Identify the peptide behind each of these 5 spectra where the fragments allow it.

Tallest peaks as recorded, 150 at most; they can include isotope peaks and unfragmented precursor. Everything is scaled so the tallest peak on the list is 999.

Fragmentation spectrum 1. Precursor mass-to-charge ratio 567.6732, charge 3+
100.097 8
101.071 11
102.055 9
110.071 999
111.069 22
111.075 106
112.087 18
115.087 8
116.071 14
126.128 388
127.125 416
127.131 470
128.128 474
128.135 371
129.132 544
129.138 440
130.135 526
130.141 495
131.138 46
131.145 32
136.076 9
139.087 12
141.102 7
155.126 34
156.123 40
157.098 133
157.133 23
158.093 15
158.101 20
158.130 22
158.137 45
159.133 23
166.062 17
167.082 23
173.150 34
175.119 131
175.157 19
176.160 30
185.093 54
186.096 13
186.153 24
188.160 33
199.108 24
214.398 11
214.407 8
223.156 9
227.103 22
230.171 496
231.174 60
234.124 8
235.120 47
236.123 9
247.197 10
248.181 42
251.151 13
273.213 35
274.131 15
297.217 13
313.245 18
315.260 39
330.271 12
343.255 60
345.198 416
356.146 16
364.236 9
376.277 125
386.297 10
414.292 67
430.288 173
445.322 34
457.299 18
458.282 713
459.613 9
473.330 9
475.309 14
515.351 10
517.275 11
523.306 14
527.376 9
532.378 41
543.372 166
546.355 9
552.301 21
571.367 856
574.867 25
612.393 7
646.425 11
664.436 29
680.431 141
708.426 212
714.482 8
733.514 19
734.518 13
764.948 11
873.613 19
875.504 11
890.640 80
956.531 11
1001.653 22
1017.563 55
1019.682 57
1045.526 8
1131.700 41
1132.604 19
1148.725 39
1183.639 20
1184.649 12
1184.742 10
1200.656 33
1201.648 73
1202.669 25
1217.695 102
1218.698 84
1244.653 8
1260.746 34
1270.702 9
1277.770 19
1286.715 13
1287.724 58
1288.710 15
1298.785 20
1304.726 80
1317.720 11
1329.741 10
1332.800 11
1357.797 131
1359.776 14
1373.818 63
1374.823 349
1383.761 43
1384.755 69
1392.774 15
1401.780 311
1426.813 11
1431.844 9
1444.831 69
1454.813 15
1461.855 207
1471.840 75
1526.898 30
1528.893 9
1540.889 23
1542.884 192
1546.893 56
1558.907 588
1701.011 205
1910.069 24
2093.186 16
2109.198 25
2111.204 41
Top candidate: [+229.1629]-LAPTSQK[+229.1629]GGLDR - unlikely
Peak identities:
101.071,immonium Q
112.087,immonium R-NH3
126.128,reporter ion
127.125,reporter ion
127.131,reporter ion
128.128,reporter ion
128.135,reporter ion
129.132,reporter ion
129.138,reporter ion
130.135,reporter ion
130.141,reporter ion
131.138,reporter ion
131.145,reporter ion
158.093,y1-NH3
175.119,y1
230.171,tag ion
231.174,tag ion M+1
315.260,a1
343.255,b1
386.297,a2
414.292,b2
517.275,y5
612.393,b4
1184.742,b7
1270.702,y10-NH3
1287.724,y10
1298.785,b9
1526.898,b11
1701.011,parent

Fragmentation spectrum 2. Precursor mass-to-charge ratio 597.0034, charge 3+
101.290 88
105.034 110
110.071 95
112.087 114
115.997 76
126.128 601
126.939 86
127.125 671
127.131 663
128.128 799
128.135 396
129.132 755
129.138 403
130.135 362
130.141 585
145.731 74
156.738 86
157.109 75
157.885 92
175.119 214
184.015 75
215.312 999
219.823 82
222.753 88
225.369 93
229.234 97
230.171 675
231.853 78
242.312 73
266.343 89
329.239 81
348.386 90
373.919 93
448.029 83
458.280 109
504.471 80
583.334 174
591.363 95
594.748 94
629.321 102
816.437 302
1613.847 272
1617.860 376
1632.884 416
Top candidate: [+229.1629]-VEEQREQEK[+229.1629]R - likely
Peak identities:
112.087,immonium R-NH3
126.128,reporter ion
127.125,reporter ion
127.131,reporter ion
128.128,reporter ion
128.135,reporter ion
129.132,reporter ion
129.138,reporter ion
130.135,reporter ion
130.141,reporter ion
157.109,y1-H2O
175.119,y1
230.171,tag ion
329.239,b1
458.280,b2
629.321,b8++

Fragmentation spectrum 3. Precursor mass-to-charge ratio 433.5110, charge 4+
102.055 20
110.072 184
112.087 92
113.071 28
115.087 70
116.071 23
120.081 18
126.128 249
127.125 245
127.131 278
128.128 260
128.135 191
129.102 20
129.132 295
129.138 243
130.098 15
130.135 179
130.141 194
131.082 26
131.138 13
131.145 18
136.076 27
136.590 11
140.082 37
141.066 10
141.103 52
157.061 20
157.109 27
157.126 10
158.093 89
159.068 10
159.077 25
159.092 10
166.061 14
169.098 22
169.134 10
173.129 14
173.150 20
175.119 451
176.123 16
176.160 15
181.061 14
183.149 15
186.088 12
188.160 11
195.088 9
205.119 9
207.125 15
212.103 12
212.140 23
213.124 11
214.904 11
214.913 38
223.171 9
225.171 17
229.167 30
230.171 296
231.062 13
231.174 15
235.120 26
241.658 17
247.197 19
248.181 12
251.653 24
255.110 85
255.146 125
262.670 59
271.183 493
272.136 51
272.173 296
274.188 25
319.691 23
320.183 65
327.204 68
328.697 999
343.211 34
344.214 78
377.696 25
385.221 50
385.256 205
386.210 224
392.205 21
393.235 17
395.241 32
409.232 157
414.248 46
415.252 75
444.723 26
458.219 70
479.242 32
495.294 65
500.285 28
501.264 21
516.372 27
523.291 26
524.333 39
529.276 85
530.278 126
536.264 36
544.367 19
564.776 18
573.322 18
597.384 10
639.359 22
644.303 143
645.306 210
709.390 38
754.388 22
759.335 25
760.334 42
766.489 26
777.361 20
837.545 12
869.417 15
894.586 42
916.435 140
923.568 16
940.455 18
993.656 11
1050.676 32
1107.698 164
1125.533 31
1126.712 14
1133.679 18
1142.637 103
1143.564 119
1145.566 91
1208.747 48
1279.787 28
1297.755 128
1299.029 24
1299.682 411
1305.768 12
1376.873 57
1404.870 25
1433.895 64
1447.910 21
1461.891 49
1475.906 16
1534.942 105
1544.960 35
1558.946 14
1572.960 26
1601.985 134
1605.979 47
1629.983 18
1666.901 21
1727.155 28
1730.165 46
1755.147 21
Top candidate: no reliable match

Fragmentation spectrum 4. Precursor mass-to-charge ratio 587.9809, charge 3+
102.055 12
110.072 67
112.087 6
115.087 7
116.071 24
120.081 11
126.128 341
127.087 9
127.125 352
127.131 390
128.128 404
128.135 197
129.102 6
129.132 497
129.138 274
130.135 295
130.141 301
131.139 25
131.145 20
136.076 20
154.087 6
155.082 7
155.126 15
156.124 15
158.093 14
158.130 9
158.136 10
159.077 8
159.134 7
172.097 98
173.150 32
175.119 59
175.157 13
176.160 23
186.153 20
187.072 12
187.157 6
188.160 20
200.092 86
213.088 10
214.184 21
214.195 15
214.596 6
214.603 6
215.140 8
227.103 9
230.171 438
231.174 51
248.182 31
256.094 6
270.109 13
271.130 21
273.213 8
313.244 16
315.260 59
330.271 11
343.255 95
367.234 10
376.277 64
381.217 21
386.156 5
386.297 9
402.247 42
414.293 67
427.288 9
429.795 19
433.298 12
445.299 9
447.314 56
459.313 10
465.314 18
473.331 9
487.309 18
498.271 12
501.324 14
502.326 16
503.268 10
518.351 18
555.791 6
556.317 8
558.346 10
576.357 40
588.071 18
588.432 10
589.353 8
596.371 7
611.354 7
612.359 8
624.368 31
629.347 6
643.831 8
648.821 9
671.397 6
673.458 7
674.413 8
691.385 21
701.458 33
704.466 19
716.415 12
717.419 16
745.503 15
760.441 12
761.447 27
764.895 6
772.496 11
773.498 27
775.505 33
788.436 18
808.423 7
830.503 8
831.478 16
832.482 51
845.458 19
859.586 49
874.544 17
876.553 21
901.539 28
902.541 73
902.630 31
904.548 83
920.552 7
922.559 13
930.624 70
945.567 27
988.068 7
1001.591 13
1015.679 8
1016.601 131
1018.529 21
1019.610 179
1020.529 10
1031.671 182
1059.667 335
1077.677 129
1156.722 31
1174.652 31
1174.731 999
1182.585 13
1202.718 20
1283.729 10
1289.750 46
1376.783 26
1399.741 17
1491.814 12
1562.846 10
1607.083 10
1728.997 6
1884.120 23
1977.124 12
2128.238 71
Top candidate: unassigned

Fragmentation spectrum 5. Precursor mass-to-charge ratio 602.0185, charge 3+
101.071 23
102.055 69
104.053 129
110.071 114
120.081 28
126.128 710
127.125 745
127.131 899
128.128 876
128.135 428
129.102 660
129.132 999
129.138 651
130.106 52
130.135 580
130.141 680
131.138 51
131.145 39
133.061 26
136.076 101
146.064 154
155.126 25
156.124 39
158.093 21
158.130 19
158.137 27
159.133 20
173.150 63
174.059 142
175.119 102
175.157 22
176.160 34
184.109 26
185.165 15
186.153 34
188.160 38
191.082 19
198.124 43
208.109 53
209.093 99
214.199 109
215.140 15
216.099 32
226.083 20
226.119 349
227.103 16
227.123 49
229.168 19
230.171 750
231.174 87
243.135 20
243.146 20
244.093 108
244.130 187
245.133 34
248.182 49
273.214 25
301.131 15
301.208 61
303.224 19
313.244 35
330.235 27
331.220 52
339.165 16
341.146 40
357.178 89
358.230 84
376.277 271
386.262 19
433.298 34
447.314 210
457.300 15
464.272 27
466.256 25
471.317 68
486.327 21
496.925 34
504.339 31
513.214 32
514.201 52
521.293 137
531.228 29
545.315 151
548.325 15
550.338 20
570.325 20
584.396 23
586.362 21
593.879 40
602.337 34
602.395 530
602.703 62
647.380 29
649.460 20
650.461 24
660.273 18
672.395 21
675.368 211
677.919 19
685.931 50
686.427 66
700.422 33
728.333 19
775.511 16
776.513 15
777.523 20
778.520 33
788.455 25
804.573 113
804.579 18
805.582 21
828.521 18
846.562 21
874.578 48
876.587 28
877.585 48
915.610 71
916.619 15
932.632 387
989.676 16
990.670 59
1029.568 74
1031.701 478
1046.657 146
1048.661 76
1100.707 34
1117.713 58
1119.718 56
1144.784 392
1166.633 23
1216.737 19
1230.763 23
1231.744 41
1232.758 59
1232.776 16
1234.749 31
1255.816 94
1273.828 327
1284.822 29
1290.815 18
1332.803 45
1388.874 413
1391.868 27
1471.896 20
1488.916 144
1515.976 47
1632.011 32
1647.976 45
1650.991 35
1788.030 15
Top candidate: unknown

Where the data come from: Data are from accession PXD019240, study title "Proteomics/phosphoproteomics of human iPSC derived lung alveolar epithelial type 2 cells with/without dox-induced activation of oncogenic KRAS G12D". The sample was obtained from Homo sapiens. Proteolysis was carried out with trypsin. Mass spectrometer: Q Exactive HF-X. Multiply charged fragments may be listed at their singly charged m/z, since the data were charge-deconvoluted.